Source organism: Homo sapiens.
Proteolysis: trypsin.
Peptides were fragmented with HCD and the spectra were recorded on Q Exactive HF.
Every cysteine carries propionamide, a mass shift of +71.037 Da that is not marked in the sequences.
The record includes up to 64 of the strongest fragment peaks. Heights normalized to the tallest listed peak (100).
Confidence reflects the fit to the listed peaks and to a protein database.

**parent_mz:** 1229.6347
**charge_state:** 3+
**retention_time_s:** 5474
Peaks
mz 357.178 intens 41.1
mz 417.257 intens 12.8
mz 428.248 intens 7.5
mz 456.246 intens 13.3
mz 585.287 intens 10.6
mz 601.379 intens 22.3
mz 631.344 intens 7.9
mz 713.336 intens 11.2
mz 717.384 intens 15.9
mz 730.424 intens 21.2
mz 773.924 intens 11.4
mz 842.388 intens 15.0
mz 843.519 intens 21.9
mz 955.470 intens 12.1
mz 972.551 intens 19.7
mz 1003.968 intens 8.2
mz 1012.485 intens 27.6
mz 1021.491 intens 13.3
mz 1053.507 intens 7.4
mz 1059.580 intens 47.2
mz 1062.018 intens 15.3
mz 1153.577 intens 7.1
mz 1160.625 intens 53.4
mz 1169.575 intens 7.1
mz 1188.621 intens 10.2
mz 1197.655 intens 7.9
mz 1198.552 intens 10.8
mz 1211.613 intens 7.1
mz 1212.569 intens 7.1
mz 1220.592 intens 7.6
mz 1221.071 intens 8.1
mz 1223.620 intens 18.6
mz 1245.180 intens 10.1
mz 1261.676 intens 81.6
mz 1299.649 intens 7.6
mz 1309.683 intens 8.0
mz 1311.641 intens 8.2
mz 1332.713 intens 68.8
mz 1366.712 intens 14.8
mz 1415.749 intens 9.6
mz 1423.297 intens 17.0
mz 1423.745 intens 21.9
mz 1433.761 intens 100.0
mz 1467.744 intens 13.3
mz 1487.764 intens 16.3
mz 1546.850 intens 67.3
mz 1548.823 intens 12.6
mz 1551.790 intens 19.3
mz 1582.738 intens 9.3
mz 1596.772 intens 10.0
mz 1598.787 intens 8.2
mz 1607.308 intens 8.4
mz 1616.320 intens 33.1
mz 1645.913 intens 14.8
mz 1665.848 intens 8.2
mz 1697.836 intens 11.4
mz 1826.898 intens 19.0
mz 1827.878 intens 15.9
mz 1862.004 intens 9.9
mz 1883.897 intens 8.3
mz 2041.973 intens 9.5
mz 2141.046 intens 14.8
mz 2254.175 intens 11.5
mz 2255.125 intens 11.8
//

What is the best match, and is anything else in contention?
{"LDQVEQELNELRETEGGTVLTATTSELEAINKR": "99%"}

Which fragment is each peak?
357.178 → b3
417.257 → y3
428.248 → a4
456.246 → b4
585.287 → b5
601.379 → y5
631.344 → y11^2
713.336 → b6
717.384 → y13^2
730.424 → y6
773.924 → y14^2
842.388 → b7
955.470 → b8
972.551 → y8
1012.485 → b18-H2O^2
1021.491 → b18^2
1059.580 → y9
1062.018 → b19-H2O^2
1160.625 → y10
1169.575 → b21-NH3^2
1188.621 → y22^2
1198.552 → b10
1223.620 → p-H2O^3
1245.180 → y23^2
1261.676 → y11
1309.683 → y24^2
1311.641 → b11
1332.713 → y12
1366.712 → y25^2
1415.749 → y13-H2O
1433.761 → y13
1467.744 → b12
1487.764 → y27^2
1546.850 → y14
1551.790 → y28^2
1596.772 → b13
1607.308 → y29-H2O^2
1616.320 → y29^2
1645.913 → y15
1665.848 → y30^2
1697.836 → b14
1826.898 → b15
1883.897 → b16
2041.973 → b18
2141.046 → b19

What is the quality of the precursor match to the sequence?
Error in ppm: +4.8 (calculated m/z 1229.6288).

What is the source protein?
Structural maintenance of chromosomes protein 3 (SMC3, Q9UQE7), residues 840 to 872.

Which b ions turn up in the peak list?
b3, b4, b5, b6, b7, b8, b10, b11, b12, b13, b14, b15, b16, b18 and b19.